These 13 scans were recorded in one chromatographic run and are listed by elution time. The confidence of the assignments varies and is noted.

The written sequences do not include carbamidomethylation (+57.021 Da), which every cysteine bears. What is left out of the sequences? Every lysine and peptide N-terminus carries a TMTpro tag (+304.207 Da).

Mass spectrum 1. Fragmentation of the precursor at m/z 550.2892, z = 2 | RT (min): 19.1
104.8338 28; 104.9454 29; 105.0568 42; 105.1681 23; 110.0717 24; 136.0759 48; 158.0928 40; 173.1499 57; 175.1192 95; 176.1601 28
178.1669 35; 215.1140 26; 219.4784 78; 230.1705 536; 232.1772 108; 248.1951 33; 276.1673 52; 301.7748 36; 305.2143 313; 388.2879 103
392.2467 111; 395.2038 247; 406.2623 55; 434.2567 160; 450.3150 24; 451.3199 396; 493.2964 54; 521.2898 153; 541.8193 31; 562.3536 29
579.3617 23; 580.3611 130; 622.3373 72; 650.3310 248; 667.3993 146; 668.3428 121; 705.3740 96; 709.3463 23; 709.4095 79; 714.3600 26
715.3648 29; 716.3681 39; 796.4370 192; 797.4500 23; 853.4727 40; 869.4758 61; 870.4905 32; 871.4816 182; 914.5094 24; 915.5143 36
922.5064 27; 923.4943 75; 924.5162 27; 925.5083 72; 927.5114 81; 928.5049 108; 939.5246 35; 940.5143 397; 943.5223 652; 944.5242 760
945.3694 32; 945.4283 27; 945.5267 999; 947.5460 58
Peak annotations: imm. Y at 136.0759 | y1-NH3 at 158.0928 | y1 at 175.1192 | y2-NH3 at 215.1140 | cleaved tag at 305.2143 | y3 at 395.2038 | b1 at 406.2623 | b2 at 493.2964 | a3 at 562.3536 | b4 at 705.3740
Call: TSPDYGR (favoured, 80%) / none of these (outside chance, 20%)

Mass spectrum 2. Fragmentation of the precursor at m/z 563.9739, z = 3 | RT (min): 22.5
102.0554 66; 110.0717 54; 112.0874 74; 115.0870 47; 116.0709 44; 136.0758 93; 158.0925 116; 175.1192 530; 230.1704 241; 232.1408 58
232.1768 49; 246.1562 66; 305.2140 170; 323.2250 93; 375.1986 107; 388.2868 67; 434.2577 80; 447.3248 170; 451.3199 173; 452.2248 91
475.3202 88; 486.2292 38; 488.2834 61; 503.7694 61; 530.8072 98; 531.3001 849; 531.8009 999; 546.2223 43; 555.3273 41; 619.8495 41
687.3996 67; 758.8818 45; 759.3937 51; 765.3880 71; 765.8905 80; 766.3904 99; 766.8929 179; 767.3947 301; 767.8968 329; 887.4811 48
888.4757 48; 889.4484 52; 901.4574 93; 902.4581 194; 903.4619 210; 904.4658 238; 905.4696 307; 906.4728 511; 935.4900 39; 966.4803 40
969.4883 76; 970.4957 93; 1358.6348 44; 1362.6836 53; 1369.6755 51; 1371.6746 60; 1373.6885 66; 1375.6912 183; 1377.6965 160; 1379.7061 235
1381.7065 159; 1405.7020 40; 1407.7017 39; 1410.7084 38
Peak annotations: imm. E at 102.0554 | imm. R-NH3 at 112.0874 | imm. Y at 136.0758 | y1-NH3 at 158.0925 | y1 at 175.1192 | cleaved tag at 305.2140 | b1 at 434.2577 | y3 at 452.2248 | b4²⁺ at 555.3273 | b5²⁺ at 619.8495
Call: ENEKENYR (probable, 90%)

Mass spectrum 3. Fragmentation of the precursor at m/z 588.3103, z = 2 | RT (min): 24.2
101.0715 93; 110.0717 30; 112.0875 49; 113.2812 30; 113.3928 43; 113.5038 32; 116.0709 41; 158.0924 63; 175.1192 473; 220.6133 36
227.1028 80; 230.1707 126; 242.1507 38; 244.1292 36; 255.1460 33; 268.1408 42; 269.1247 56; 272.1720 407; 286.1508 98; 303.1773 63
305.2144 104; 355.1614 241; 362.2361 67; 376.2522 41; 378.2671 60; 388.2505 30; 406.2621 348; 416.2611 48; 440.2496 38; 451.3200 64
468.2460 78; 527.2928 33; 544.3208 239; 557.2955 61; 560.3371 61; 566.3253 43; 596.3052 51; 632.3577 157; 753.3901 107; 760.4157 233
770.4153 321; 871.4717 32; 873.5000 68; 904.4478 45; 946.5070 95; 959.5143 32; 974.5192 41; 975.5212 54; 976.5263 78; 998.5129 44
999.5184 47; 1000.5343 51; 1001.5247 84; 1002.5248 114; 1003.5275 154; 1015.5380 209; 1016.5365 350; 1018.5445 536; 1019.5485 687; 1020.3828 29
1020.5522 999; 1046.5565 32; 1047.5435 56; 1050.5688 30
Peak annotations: imm. H at 110.0717 | imm. R-NH3 at 112.0875 | y1-NH3 at 158.0924 | y1 at 175.1192 | y2-NH3 at 255.1460 | y2 at 272.1720 | cleaved tag at 305.2144 | b1 at 376.2522 | b5 at 904.4478
Call: AFEHDPR (favoured, 75%) / none of these (outside chance, 25%)
Probable second peptide in the scan: TPEQIQR (2+), giving y2 at 303.1773 | y3 at 416.2611 | y4 at 544.3208 | b3 at 632.3577 | b4 at 760.4157 | y6 at 770.4153 | b5 at 873.5000

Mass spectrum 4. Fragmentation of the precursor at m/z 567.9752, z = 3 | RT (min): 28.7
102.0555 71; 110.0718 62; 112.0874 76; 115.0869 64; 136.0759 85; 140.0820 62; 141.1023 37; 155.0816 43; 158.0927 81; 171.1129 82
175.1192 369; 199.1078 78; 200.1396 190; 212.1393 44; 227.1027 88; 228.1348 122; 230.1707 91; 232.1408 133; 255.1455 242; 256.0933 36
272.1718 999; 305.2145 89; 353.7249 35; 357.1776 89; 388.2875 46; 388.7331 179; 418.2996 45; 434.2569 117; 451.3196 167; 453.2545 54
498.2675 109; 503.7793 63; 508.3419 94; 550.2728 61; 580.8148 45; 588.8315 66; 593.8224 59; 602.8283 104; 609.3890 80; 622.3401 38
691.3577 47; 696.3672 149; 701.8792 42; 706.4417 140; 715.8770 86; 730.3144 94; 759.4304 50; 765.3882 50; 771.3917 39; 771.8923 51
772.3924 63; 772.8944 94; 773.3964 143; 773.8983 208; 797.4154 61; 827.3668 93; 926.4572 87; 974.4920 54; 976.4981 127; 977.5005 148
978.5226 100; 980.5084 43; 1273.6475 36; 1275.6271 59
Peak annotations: imm. E at 102.0555 | imm. R-NH3 at 112.0874 | y1-NH3 at 158.0927 | int(TP-CO) at 171.1129 | y1 at 175.1192 | int(TP) at 199.1078 | int(PE) at 227.1027 | y2-NH3 at 255.1455 | y2 at 272.1718 | cleaved tag at 305.2145 | b4²⁺ at 388.7331 | b1 at 418.2996 | b5²⁺ at 453.2545 | y4 at 498.2675 | b6²⁺ at 503.7793 | b8-H2O²⁺ at 593.8224 | b8²⁺ at 602.8283 | y6 at 696.3672 | b10²⁺ at 715.8770 | b4-NH3 at 759.4304 | y7 at 797.4154 | y8 at 926.4572
Call: LRSDETPTPEPR (secure, 99%)

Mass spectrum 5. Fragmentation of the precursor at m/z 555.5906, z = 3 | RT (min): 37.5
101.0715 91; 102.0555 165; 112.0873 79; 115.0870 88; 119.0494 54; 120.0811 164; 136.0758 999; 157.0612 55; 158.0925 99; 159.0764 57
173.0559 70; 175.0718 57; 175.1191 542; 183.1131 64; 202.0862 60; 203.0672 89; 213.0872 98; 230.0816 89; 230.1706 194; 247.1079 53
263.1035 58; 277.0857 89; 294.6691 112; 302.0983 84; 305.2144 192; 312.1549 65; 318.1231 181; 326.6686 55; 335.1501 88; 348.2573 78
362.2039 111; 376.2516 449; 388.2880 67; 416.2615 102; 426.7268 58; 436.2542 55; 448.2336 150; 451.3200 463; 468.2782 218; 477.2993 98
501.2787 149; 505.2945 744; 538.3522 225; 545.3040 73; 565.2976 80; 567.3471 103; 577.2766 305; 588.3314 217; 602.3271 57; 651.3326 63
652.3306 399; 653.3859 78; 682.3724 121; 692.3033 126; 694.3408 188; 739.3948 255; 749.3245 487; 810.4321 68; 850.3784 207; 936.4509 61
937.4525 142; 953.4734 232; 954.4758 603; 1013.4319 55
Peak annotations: imm. E at 102.0555 | imm. R-NH3 at 112.0873 | imm. Y at 136.0758 | y1-NH3 at 158.0925 | int(TG) at 159.0764 | int(GD) at 173.0559 | y1 at 175.1191 | int(EM(+15.99)) at 277.0857 | int(GDE) at 302.0983 | cleaved tag at 305.2144 | y2-NH3 at 318.1231 | y2 at 335.1501 | a1 at 348.2573 | b1 at 376.2516 | y3 at 448.2336 | a2 at 477.2993 | b2 at 505.2945 | y4 at 577.2766 | b3-CH4SO at 588.3314 | b3 at 652.3306 | y5 at 692.3033 | y6 at 749.3245 | y7 at 850.3784 | y8 at 1013.4319
Call: AEM(+15.99)YTGDEICR (secure, 99%)

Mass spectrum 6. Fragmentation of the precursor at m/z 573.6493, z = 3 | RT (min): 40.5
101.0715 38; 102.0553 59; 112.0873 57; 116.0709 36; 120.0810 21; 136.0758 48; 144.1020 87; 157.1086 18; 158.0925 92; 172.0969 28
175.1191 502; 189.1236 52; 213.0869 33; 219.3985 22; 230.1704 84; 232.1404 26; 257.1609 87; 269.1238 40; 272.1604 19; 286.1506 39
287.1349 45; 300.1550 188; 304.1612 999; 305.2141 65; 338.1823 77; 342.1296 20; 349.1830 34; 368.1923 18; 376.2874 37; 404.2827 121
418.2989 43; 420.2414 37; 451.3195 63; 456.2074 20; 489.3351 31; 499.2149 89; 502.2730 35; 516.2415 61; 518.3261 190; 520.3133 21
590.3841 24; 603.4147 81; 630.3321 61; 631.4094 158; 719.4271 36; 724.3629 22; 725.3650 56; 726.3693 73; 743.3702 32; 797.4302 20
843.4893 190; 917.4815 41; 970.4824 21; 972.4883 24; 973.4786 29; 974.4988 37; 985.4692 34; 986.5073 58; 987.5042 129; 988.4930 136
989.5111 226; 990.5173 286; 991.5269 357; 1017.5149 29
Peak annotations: imm. Q at 101.0715 | imm. E at 102.0553 | imm. R-NH3 at 112.0873 | y1-H2O at 157.1086 | y1-NH3 at 158.0925 | y1 at 175.1191 | y2-NH3 at 286.1506 | cleaved tag at 305.2141 | b1 at 418.2989 | b2 at 489.3351 | y4 at 502.2730 | b3 at 590.3841 | y5 at 630.3321 | b4 at 719.4271
Call: IATEEQIQAQQR (secure, 99%)

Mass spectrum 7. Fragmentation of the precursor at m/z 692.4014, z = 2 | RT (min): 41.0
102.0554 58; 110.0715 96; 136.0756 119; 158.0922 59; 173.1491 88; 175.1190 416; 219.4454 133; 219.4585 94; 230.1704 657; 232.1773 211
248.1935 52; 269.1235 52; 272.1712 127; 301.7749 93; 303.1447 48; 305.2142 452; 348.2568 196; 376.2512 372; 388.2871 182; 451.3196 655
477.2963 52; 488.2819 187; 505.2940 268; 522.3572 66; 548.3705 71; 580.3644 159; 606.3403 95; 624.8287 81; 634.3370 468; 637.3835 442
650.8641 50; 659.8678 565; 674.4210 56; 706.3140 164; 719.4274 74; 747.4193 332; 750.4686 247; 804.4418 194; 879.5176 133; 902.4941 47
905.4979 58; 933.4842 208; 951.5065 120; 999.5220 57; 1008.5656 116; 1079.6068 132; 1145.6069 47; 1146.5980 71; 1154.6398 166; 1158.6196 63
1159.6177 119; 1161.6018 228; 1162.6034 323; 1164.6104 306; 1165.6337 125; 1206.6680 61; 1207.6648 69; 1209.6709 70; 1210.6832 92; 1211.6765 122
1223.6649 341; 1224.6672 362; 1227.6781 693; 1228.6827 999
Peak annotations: imm. E at 102.0554 | cleaved tag at 305.2142 | a1 at 348.2568 | b1 at 376.2512 | y1 at 451.3196 | a2 at 477.2963 | b2 at 505.2940 | y2 at 580.3644 | a3 at 606.3403 | b3 at 634.3370 | y3 at 637.3835 | a4 at 719.4274 | b4 at 747.4193 | y4 at 750.4686 | b5 at 804.4418 | y5 at 879.5176 | b6 at 933.4842
Call: AEELGEK (secure, 99%)

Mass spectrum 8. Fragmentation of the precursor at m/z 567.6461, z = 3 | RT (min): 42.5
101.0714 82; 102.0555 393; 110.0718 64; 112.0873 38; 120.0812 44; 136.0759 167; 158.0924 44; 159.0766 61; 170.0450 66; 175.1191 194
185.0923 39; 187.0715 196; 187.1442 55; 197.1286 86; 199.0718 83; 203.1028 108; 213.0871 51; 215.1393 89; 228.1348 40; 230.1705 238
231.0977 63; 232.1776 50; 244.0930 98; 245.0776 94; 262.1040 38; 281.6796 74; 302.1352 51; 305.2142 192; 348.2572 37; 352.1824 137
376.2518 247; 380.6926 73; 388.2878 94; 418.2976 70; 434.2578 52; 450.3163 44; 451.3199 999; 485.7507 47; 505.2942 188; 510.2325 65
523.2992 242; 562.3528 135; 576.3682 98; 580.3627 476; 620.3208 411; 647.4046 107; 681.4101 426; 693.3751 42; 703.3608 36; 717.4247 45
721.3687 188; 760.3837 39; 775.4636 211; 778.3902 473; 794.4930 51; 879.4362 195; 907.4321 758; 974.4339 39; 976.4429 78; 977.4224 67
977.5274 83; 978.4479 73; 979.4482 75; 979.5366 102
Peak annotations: imm. E at 102.0555 | int(TG) at 159.0766 | int(GE) at 187.0715 | int(LT-CO) at 187.1442 | int(LT-H2O) at 197.1286 | int(TE-CO) at 203.1028 | int(TE-H2O) at 213.0871 | int(LT) at 215.1393 | int(TE) at 231.0977 | int(ED) at 245.0776 | y2-H2O²⁺ at 281.6796 | cleaved tag at 305.2142 | a1 at 348.2572 | b1 at 376.2518 | y1 at 451.3199 | b2 at 505.2942 | y2-H2O at 562.3528 | y2 at 580.3627 | b3 at 620.3208 | y3 at 681.4101 | a4 at 693.3751 | b4-H2O at 703.3608 | b4 at 721.3687 | b5-H2O at 760.3837 | b5 at 778.3902 | y4 at 794.4930 | a6 at 879.4362 | b6 at 907.4321
Call: AEDTGELTEK (secure, 99%)

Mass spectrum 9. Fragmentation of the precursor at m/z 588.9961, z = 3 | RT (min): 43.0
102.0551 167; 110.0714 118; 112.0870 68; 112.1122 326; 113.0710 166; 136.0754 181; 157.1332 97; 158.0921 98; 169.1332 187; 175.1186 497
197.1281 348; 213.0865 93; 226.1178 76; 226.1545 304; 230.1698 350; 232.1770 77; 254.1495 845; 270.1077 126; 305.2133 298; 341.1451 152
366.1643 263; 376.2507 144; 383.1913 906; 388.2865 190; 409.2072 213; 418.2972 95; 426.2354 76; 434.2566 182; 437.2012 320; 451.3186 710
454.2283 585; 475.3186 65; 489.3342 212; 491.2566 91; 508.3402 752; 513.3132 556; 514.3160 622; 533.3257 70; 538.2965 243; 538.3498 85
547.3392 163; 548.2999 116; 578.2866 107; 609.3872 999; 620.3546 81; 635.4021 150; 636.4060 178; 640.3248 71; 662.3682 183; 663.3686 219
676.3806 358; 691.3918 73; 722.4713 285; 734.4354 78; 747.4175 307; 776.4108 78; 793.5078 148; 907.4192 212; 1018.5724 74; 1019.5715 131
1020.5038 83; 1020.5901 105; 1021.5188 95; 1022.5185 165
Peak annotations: imm. E at 102.0551 | cleaved tag at 305.2133 | b1 at 418.2972 | y1 at 451.3186 | y2 at 508.3402 | b2 at 533.3257 | b3 at 620.3546 | b4 at 691.3918 | y4 at 734.4354
Call: LDSAQPDPEGK (probable, 90%)
Probable second peptide in the scan: EIEAIGGNTSASASR (3+), giving y1 at 175.1186 | y5 at 491.2566 | b2 at 547.3392 | y6 at 578.2866 | b3 at 676.3806 | b4 at 747.4175 | y10 at 907.4192 | y11 at 1020.5038

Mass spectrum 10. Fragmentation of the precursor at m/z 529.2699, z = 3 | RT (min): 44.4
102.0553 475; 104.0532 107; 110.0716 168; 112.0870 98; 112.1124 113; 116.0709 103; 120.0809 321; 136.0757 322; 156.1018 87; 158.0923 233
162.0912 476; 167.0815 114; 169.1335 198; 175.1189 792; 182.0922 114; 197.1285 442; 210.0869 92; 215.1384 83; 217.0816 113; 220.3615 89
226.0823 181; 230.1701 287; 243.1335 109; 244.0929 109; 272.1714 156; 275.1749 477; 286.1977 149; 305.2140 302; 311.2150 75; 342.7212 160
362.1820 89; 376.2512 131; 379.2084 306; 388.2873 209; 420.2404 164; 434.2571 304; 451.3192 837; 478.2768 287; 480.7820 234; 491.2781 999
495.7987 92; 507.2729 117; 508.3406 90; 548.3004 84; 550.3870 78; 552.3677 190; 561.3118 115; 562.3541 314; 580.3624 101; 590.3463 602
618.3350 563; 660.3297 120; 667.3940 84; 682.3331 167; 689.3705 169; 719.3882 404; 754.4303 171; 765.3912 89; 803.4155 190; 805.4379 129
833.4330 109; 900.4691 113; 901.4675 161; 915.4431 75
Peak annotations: imm. E at 102.0553 | imm. M at 104.0532 | imm. R-NH3 at 112.0870 | imm. F at 120.0809 | y1-NH3 at 158.0923 | y1 at 175.1189 | cleaved tag at 305.2140 | y3-NH3 at 362.1820 | y3 at 379.2084 | b1 at 434.2571 | y4 at 478.2768 | b2 at 491.2781 | y5-CH4SO at 561.3118 | a3 at 562.3541 | b3 at 590.3463 | y6-CH4SO at 618.3350 | y6 at 682.3331 | y7-CH4SO at 689.3705 | b4 at 719.3882 | y8-CH4SO at 803.4155 | a5 at 805.4379 | b5 at 833.4330
Call: EGVENAGM(+15.99)VGFR (secure, 99%)

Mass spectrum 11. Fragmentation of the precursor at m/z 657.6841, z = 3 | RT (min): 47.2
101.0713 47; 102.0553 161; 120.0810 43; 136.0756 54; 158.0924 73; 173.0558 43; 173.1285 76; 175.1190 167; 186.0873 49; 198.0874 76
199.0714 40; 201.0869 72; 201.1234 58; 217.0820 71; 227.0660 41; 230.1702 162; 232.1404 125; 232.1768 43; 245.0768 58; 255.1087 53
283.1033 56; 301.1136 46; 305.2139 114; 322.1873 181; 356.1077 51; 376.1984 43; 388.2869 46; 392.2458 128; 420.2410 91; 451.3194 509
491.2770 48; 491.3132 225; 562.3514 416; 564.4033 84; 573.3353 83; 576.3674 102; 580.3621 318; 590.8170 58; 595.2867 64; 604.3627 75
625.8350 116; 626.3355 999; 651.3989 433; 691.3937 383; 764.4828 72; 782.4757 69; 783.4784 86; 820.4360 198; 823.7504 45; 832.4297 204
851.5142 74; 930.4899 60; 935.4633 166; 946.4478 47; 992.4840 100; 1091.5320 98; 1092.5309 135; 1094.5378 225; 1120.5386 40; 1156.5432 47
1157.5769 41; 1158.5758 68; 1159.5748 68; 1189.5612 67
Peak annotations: imm. Q at 101.0713 | imm. E at 102.0553 | int(DGQ) at 301.1136 | cleaved tag at 305.2139 | b1 at 392.2458 | y1 at 451.3194 | b2 at 491.3132 | b3 at 562.3514 | y2 at 580.3621 | y3 at 651.3989 | b4 at 691.3937 | y4 at 764.4828 | b5 at 820.4360 | y5 at 851.5142 | b6 at 935.4633 | b7 at 992.4840 | b8 at 1120.5386 | b9-H2O at 1189.5612
Call: SVAEEDGQSLAEK (probable, 90%)

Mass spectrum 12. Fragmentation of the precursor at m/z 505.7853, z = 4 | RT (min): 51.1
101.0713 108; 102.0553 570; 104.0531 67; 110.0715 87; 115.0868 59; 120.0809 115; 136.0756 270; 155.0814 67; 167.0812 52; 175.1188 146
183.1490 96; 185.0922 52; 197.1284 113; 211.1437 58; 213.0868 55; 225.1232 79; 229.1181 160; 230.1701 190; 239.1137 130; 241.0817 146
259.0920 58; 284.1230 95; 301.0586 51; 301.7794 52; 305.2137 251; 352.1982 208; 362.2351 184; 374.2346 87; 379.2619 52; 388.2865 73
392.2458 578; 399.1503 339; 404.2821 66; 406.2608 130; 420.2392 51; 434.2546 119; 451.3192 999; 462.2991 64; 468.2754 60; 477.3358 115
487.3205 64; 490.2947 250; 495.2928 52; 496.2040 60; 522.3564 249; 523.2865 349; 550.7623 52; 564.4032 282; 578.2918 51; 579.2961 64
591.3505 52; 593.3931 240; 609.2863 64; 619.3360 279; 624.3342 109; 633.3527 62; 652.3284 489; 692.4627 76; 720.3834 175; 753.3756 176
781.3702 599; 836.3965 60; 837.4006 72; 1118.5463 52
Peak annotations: imm. Q at 101.0713 | imm. E at 102.0553 | int(PGE) at 284.1230 | cleaved tag at 305.2137 | b1 at 362.2351 | int(PGED) at 399.1503 | y1 at 451.3192 | a2 at 462.2991 | b2 at 490.2947 | int(PGEDP) at 496.2040 | y2 at 522.3564 | y3 at 593.3931 | int(PGEDPI) at 609.2863 | b3 at 619.3360 | y4 at 692.4627 | b4 at 720.3834
Call: GQETPGEDPIVAAK (secure, 99%)

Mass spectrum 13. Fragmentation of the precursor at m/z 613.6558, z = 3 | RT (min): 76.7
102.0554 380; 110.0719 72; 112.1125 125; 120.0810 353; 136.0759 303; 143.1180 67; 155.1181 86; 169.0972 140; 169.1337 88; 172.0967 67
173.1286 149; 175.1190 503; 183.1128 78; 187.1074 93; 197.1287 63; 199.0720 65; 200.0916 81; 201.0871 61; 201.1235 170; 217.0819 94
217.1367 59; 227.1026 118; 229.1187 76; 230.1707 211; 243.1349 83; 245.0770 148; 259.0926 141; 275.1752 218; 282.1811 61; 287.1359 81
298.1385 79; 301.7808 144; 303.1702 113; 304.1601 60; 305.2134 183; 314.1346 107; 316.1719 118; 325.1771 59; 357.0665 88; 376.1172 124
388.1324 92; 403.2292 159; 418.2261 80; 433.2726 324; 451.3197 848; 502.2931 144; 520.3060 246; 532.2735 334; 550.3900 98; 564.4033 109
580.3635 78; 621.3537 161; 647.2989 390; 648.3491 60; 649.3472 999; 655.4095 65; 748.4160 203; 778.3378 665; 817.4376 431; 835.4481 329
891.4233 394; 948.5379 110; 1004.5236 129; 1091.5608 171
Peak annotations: imm. E at 102.0554 | int(VS-H2O) at 169.0972 | int(SL-CO) at 173.1286 | y1 at 175.1190 | int(SL-H2O) at 183.1128 | int(VS) at 187.1074 | int(SE-H2O) at 199.0720 | int(SL) at 201.1235 | int(SE) at 217.0819 | int(EV) at 229.1187 | int(DE) at 245.0770 | y2-NH3 at 287.1359 | y2 at 304.1601 | cleaved tag at 305.2134 | int(MDE) at 376.1172 | y3 at 403.2292 | b1 at 433.2726 | b2-H2O at 502.2931 | b2 at 520.3060 | y4 at 532.2735 | a3 at 621.3537 | y5 at 647.2989 | b3 at 649.3472 | b4 at 748.4160 | y6 at 778.3378 | b5-H2O at 817.4376 | b5 at 835.4481 | y7 at 891.4233 | b6 at 948.5379
Call: QSEVSLLMDEVER (secure, 99%)

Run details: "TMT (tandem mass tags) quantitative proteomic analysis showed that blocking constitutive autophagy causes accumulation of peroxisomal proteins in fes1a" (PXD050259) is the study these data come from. The analysed material came from Arabidopsis thaliana. The protease here was trypsin. Acquired on Q Exactive HF with HCD.